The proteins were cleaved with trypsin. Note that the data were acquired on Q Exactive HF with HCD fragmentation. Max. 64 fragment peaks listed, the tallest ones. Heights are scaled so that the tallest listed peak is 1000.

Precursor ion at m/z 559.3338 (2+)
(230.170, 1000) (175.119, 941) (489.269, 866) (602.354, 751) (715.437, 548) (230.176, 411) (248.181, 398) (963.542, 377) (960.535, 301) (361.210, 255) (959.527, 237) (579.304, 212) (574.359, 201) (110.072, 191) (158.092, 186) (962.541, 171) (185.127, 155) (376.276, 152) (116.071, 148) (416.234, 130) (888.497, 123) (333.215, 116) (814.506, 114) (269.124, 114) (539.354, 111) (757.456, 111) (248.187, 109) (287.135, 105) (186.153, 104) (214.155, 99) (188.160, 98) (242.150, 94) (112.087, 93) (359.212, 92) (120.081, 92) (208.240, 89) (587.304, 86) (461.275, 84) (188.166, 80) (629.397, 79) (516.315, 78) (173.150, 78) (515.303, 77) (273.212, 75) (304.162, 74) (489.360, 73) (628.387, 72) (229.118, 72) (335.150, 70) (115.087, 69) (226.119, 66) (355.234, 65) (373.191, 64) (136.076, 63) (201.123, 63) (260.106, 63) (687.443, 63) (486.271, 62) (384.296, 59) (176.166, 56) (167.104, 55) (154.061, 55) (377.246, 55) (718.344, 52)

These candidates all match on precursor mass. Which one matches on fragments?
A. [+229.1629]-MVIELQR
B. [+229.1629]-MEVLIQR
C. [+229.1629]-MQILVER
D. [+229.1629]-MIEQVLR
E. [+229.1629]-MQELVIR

Choose C, [+229.1629]-MQILVER.

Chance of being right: 99%
Fragment annotation:
tag ion 230.170
y(1) 175.119
b(2) 489.269
b(3) 602.354
b(4) 715.437
b(1) 361.210
a(3) 574.359
y(1)-NH3 158.092
a(1) 333.215
b(5) 814.506
y(6) 757.456
y(2)-NH3 287.135
int(QI-CO) 214.155
int(QI) 242.150
R-NH3 immonium 112.087
a(2) 461.275
y(5) 629.397
y(4) 516.315
y(2) 304.162
int(VE) 229.118
int(QIL) 355.234
int(VE-CO) 201.123
a(4) 687.443